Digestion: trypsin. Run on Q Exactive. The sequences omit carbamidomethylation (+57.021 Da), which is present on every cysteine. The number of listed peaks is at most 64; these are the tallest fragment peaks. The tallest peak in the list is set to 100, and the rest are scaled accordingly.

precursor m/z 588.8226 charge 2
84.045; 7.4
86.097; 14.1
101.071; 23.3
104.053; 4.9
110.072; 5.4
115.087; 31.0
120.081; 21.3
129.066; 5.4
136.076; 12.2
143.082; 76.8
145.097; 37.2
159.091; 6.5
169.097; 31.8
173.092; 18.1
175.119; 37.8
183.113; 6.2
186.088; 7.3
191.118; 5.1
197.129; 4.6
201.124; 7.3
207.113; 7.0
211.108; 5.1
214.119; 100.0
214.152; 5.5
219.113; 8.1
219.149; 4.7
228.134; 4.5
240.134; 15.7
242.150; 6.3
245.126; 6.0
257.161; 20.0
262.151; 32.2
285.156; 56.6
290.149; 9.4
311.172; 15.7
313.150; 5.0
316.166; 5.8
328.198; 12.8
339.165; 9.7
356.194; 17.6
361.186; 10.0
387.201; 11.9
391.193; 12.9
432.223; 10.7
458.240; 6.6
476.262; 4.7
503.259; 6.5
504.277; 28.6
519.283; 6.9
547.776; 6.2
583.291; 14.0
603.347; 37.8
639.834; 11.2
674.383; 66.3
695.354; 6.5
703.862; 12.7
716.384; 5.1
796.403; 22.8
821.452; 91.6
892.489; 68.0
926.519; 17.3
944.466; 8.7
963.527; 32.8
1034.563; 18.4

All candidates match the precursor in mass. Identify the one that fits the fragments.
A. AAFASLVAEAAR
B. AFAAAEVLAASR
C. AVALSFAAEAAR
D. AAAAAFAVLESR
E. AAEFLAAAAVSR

The peptide is AAAAAFAVLESR (D).

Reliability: 99%
Peak annotations:
ion	m/z
immonium E-H2O	84.045
immonium L/I	86.097
a2	115.087
immonium F	120.081
b2	143.082
y1	175.119
internal AF-CO	191.118
b3	214.119
internal AF	219.113
y2-NH3	245.126
a4	257.161
y2	262.151
b4	285.156
internal AAF	290.149
a5	328.198
b5	356.194
internal AAAF	361.186
y3	391.193
b6	503.259
y4	504.277
y5	603.347
y6	674.383
y7	821.452
y8	892.489
y9	963.527
y10	1034.563